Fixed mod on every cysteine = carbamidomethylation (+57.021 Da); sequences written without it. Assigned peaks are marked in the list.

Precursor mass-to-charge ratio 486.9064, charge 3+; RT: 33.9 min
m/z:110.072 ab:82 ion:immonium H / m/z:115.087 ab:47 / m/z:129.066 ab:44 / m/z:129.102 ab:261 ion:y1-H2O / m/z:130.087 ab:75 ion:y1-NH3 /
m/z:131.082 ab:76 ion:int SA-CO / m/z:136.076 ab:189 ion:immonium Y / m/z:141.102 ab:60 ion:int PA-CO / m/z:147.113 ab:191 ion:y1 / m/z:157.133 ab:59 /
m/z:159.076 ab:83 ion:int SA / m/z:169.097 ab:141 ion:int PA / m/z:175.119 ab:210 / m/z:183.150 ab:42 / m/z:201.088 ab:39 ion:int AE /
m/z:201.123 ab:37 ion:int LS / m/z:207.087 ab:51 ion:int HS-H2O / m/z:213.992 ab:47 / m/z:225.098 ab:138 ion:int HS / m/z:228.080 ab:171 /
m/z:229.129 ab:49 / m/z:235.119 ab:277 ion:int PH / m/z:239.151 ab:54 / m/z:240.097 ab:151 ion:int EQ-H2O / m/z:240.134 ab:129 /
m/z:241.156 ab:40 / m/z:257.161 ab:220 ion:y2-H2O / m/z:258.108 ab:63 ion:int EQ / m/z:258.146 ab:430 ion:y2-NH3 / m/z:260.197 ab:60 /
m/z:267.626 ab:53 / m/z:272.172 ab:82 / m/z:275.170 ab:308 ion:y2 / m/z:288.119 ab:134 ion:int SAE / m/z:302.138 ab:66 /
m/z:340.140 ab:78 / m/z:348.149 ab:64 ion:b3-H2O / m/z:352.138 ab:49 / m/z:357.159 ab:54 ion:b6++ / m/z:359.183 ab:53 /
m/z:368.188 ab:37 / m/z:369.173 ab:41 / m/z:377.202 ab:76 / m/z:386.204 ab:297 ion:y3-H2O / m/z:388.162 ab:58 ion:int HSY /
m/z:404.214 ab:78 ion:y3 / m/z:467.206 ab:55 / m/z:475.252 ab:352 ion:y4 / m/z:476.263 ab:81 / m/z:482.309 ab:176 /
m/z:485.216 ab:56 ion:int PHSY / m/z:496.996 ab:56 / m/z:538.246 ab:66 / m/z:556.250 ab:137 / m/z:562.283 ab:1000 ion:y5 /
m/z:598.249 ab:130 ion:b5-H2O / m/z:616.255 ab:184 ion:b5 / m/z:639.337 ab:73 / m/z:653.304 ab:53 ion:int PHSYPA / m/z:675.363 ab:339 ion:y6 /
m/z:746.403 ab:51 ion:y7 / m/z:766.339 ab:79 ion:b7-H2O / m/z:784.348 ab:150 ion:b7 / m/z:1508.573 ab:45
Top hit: MPHSYPALSAEQK
Estimated confidence: 99%
PTMs: none; Chemical formula: C64H99N17O20S; Calculated monoisotopic mass: 1457.6973 Da; Error: +0.0 ppm; Share of listed intensity explained: 73%; Backbone bonds with an ion: 8 of 12; Protein: Fructose-bisphosphate aldolase C (ALDOC, P09972); Position in protein: 1-13; Organism: Homo sapiens; Neutral mass: 1457.697 Da; Stretches of unproven order: M1-Y5

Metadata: Organism of origin: Homo sapiens. Digestion protease: trypsin. MS/MS fragmentation: HCD.